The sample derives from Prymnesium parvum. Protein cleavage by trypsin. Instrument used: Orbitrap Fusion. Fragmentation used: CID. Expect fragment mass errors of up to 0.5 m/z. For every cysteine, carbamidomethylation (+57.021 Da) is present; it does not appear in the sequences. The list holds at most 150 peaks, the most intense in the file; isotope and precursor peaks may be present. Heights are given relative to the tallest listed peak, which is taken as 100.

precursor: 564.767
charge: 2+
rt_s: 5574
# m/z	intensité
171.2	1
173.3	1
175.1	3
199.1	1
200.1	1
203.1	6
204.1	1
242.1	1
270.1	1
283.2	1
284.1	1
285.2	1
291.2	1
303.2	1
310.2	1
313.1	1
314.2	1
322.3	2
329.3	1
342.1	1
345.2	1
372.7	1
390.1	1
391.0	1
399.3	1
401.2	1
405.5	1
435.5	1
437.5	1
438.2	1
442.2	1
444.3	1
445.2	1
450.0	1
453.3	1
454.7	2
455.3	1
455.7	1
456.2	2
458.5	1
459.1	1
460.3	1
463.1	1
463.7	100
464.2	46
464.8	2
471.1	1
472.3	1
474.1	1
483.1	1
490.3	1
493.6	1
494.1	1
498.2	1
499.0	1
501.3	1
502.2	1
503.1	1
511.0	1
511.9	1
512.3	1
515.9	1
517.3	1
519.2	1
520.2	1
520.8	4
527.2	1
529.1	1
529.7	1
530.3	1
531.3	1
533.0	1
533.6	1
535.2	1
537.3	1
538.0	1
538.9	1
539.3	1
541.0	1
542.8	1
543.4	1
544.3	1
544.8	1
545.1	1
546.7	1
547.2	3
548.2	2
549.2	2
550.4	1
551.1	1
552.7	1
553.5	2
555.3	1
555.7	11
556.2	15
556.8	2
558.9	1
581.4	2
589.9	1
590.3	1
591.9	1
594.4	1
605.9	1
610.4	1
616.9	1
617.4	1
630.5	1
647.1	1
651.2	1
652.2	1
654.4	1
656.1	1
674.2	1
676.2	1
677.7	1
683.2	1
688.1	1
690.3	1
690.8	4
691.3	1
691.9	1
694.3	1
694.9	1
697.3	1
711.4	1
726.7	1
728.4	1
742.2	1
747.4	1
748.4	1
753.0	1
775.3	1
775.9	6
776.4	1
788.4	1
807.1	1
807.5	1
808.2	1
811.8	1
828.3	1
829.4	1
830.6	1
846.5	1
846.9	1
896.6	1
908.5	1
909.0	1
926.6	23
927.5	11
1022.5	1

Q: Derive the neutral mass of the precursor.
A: Result 1127.519 Da; calc: (m/z − 1.00728) × 2.

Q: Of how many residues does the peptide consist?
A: It has 9 residues.

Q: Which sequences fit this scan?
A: AMPTFQMFR
Match probability: 99%

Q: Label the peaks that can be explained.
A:
y4+: 581.4
y7+ +PTF: 926.6
y7++: 463.7
b2+ +AM: 203.1
y7-H2O++: 454.7
prec-H2O++: 555.7
y7+ 13C: 927.5

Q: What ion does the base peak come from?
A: That peak, m/z 463.7, is y7++: the last 7 residues (PTFQMFR), charge 2+.

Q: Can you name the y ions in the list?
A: y4 and y7.